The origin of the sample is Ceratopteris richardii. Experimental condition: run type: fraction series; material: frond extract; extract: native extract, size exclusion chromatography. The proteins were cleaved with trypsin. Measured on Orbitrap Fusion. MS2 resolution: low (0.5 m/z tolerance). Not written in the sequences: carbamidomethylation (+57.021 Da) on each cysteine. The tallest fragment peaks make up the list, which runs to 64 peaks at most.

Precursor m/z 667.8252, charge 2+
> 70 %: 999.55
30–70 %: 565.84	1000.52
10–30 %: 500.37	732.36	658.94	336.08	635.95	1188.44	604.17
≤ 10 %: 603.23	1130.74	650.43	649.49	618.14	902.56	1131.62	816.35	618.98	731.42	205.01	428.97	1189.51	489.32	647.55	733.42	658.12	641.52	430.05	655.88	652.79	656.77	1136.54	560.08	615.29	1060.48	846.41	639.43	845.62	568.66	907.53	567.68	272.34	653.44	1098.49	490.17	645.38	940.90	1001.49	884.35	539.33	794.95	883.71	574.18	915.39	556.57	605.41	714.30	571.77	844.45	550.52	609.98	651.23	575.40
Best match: GM[+15.9949]MPGIQDTLQK
Estimated probability: 99%
Formula: C55H95N15O19S2; Calculated mass: 1333.6370 Da; Mass error: -0.9 ppm; Intensity explained: 70%; Bond coverage: 10 of 11; Observed mass: 1333.636 Da; Residues whose order the peaks leave open: T9-L10
Ion assignments:
489.32: y(4)
604.17: y(5)
732.36: y(6)
902.56: y(8)
999.55: y(9)
500.37: y(9)^2+
1130.74: y(10)
565.84: y(10)^2+
639.43: y(11)^2+
205.01: b(2)
336.08: b(3)
490.17: b(5)
603.23: b(6)
731.42: b(7)
846.41: b(8)
1060.48: b(10)
1188.44: b(11)
658.94: precursor-H2O^2+
733.42: y(6) isotope
1000.52: y(9) isotope
1131.62: y(10) isotope
1189.51: b(11) isotope